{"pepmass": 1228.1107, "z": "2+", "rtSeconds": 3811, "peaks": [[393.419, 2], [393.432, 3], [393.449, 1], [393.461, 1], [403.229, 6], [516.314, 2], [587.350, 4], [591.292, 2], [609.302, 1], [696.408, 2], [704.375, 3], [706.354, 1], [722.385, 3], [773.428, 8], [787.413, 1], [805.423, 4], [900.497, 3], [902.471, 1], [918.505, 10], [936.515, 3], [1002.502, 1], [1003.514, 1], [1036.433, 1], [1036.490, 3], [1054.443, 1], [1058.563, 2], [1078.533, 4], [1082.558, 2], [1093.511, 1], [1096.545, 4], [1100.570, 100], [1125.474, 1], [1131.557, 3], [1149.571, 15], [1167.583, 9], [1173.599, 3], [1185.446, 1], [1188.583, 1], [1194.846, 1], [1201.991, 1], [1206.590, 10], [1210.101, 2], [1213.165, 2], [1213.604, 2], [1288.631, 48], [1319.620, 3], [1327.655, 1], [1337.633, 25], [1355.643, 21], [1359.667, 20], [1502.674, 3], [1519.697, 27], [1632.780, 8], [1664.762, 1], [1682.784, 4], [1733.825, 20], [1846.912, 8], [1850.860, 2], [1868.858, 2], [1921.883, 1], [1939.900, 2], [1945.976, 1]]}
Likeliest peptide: FGSFAVITLC[+57.0215]AGMPTEWAIVER [0.99]
Chemical formula: C112H171N27O31S2
Monoisotopic mass: 2454.2076 Da
Precursor error: -0.3 ppm
Explained peaks: 403.229 -> y3 +VER; 516.314 -> y4 +I; 587.350 -> y5 +A; 773.428 -> y6 +W; 902.471 -> y7 +E; 1003.514 -> y8 +T; 1100.570 -> y9 +P; 1288.631 -> y11 +GM; 1359.667 -> y12 +A; 1519.697 -> y13 +C[+57.0215]; 1632.780 -> y14 +L; 1733.825 -> y15 +T; 1846.912 -> y16 +I; 1945.976 -> y17 +V; 609.302 -> b6; 722.385 -> b7 +I; 936.515 -> b9 +TL; 1096.545 -> b10 +C[+57.0215]; 1167.583 -> b11 +A; 1355.643 -> b13 +GM; 1682.784 -> b16 +PTE; 1868.858 -> b17 +W; 1939.900 -> b18 +A; 1213.604 -> y10-H2O; 1502.674 -> y13-NH3; 591.292 -> b6-H2O; 704.375 -> b7-H2O; 805.423 -> b8-H2O; 918.505 -> b9-H2O; 1078.533 -> b10-H2O; 1149.571 -> b11-H2O; 1206.590 -> b12-H2O; 1337.633 -> b13-H2O; 1664.762 -> b16-H2O; 1850.860 -> b17-H2O; 1921.883 -> b18-H2O; 1327.655 -> a13

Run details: Protease: trypsin. Fragmentation was carried out by CID, with LTQ Orbitrap as the instrument.